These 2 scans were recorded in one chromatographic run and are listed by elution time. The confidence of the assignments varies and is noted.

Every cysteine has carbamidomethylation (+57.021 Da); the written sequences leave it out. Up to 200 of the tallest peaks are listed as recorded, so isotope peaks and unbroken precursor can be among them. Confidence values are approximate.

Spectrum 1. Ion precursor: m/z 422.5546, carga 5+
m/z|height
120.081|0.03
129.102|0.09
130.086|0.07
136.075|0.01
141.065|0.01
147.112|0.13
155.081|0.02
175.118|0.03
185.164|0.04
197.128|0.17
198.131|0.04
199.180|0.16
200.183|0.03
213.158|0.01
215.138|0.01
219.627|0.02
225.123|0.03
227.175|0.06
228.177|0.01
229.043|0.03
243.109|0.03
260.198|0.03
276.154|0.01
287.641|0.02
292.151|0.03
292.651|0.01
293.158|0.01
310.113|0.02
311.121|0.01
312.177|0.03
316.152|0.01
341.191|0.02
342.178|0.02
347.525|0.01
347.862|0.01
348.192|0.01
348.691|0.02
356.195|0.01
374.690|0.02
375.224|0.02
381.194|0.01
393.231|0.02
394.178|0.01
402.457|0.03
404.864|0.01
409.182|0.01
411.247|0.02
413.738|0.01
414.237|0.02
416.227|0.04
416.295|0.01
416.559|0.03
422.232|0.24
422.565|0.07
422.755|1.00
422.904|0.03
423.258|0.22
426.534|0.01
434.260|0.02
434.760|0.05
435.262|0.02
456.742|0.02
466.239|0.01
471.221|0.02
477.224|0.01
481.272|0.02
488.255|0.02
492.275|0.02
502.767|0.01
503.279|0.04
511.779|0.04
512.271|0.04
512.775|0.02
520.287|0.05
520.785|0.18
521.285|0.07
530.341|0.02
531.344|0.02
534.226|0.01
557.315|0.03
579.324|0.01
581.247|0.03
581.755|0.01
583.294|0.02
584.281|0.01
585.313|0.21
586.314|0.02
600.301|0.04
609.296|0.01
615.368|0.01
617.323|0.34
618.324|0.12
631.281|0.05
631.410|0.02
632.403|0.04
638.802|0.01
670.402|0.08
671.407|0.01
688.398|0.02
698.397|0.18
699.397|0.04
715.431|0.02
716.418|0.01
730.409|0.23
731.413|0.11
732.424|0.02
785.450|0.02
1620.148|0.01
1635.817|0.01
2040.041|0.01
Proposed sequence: not identified

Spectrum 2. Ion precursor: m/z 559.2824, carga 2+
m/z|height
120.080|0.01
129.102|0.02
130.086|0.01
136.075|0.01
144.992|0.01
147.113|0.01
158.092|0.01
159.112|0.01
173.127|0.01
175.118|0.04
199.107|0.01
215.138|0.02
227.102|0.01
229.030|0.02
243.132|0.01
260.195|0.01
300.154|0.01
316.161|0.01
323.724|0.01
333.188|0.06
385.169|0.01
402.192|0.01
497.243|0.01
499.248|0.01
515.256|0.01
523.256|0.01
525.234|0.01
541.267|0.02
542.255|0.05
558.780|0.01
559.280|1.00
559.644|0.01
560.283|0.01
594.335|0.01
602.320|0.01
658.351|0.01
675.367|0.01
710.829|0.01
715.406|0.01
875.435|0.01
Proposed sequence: unassigned

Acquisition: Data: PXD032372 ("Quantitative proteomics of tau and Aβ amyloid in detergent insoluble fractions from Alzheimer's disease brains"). The material is from Homo sapiens. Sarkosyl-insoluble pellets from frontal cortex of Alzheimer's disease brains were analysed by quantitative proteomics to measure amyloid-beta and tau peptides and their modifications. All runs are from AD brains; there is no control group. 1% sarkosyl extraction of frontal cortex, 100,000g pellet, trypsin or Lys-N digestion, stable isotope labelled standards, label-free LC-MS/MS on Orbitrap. The proteins were cleaved with trypsin. The measurements used Orbitrap Eclipse as the mass spectrometer and HCD for fragmentation.